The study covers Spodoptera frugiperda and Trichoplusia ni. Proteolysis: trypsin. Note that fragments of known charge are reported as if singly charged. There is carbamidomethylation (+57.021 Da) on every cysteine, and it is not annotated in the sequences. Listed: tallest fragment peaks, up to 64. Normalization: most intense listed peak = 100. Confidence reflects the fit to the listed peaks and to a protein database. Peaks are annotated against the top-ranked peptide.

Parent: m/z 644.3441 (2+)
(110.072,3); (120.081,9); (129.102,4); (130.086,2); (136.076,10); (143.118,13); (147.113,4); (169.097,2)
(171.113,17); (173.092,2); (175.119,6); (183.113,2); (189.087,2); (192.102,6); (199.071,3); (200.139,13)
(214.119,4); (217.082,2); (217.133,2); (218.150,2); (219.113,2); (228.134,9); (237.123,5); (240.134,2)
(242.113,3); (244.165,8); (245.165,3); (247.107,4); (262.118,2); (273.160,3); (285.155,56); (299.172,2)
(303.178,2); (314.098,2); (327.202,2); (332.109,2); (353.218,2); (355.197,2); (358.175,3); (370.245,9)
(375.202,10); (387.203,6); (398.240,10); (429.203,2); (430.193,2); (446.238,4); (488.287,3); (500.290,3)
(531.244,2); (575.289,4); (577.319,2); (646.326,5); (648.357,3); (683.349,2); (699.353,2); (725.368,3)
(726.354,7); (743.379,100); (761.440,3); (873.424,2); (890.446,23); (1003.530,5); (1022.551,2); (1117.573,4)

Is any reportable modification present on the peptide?
No modification to report.

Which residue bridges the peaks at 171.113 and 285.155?
The residue mass of asparagine (N) is 114.043, which matches the gap of 114.042.

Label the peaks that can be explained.
120.081 immonium F | 143.118 a(2) | 169.097 internal PA | 171.113 b(2) | 175.119 y(1) | 200.139 internal NL-CO | 214.119 internal VN | 228.134 internal NL | 285.155 b(3) | 303.178 y(2) | 327.202 internal VNL | 370.245 a(4) | 375.202 internal NLF | 398.240 b(4) | 575.289 y(5) | 646.326 y(6) | 725.368 y(7)-H2O | 726.354 y(7)-NH3 | 743.379 y(7) | 873.424 y(8)-NH3 | 890.446 y(8) | 1003.530 y(9) | 1117.573 y(10)

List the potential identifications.
1) AVNLFPAGTNQR: high

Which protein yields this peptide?
DnaJ homolog subfamily C member 2 (SFRICE003487.2, A0A2H1VI51, Spodoptera frugiperda), residues 446 to 457 (other genes whose proteins hold it: 2).